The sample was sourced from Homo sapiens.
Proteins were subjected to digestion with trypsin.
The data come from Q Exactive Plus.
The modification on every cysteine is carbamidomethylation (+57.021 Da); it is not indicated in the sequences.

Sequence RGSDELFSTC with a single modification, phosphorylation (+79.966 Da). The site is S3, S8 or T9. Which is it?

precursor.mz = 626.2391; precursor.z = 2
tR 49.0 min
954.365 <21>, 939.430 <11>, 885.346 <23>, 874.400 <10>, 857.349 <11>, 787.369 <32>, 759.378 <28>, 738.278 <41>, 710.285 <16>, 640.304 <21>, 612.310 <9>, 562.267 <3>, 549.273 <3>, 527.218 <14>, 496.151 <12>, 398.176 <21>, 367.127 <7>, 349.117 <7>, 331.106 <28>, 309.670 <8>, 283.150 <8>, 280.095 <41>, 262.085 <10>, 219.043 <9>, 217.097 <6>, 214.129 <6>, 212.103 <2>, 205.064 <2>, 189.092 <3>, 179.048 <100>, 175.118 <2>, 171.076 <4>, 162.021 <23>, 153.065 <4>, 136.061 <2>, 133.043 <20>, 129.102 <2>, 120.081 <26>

S3 bears the modification, and the peptide is RGS[Phospho]DELFSTC. Supporting ion data: b4 at 496.151, b6 at 738.278 and b7 at 885.346. Fit: S3, not S8. Modification at S3 explains y2 at 280.095, b6 at 738.278 and b7 at 885.346; modification at T9 does not.

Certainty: firm, 99%
Matched peaks: y1 = 179.05; y2 = 280.10; y3 = 367.13; b2 = 214.13; b4 = 496.15; b6 = 738.28; b7 = 885.35; y2-H2O = 262.09; y3-H2O = 349.12; b3-H3PO4 = 283.15; b4-H3PO4 = 398.18; b5-H3PO4 = 527.22; b6-H3PO4 = 640.30; b7-H3PO4 = 787.37; b8-H3PO4 = 874.40; b8-H2O = 954.37; a6 = 710.29; a7 = 857.35; imm(F) = 120.08; imm(C(cam)) = 133.04